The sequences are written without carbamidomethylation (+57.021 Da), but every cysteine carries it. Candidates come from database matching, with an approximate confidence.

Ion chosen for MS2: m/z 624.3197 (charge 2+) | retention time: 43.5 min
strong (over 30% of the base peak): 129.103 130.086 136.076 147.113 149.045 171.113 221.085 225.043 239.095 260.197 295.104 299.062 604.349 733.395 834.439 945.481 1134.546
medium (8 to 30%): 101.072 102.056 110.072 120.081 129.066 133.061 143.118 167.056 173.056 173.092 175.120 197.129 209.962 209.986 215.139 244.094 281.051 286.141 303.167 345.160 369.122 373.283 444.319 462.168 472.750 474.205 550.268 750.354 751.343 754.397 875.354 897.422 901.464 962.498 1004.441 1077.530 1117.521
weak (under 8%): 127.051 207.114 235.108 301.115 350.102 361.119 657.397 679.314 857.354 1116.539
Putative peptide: IGDQTECAILK - 0.99
PTMs: only the fixed ones; Monoisotopic mass: 1246.6227 Da; Error: +1.7 ppm; Backbone bonds with an ion: 10 of 10; Taxon: Clostridioides difficile
Marked peaks: 101.072 -> imm(Q), 102.056 -> imm(E), 129.103 -> y(1)-H2O, 130.086 -> y(1)-NH3, 143.118 -> a(2), 147.113 -> y(1), 171.113 -> b(2), 173.056 -> int GD, 244.094 -> int DQ, 260.197 -> y(2), 286.141 -> b(3), 301.115 -> int GDQ, 345.160 -> int CAI, 361.119 -> int ECA, 373.283 -> y(3), 444.319 -> y(4), 462.168 -> int TECA, 472.750 -> y(8)-H2O(2+), 474.205 -> int ECAI, 604.349 -> y(5), 733.395 -> y(6), 834.439 -> y(7), 857.354 -> b(8)-H2O, 875.354 -> b(8), 962.498 -> y(8), 1077.530 -> y(9), 1116.539 -> y(10)-H2O, 1117.521 -> y(10)-NH3, 1134.546 -> y(10)

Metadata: Taxon: Clostridioides difficile 630. Protein digestion was performed with trypsin. Tandem mass spectra were obtained on Q Exactive HF by means of HCD fragmentation.